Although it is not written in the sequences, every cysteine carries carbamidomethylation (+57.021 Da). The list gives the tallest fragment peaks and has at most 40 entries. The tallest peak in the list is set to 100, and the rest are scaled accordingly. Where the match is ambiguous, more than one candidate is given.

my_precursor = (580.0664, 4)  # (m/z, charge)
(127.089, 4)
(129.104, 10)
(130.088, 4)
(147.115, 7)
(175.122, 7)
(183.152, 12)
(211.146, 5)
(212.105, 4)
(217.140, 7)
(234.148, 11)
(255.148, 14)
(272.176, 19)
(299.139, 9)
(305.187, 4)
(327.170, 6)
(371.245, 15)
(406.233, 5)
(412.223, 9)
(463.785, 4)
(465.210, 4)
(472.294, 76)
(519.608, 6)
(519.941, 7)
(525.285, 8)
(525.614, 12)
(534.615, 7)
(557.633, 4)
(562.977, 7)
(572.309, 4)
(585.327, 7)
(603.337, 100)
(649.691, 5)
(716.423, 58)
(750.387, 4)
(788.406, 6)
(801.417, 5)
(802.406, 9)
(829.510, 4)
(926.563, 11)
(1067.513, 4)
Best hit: FYKLHERKCEPIIMTVPR
ID confidence: 90%
Modified residues: only the fixed ones | Elemental formula: C105H169N29O26S2 | Monoisotopic mass: 2316.2235 Da | Precursor error: +5.6 ppm | Matched intensity: 66% | Backbone bonds with an ion: 8 of 17 | From protein: Coronin-6 (CORO6, Q6QEF8) | Location: 336-353 | Precursor neutral mass: 2316.236 Da | Residues the ladder does not order: F1-E10
Peak annotations: [(175.122, "y1"), (183.152, "int(PI-CO)"), (211.146, "int(PI)"), (255.148, "y2-NH3"), (272.176, "y2"), (371.245, "y3"), (463.785, "y8++"), (472.294, "y4"), (585.327, "y5-H2O"), (603.337, "y5"), (716.423, "y6"), (829.510, "y7"), (926.563, "y8")]

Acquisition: Sample origin: Homo sapiens. Digestion enzyme: trypsin. Ion dissociation was performed by HCD.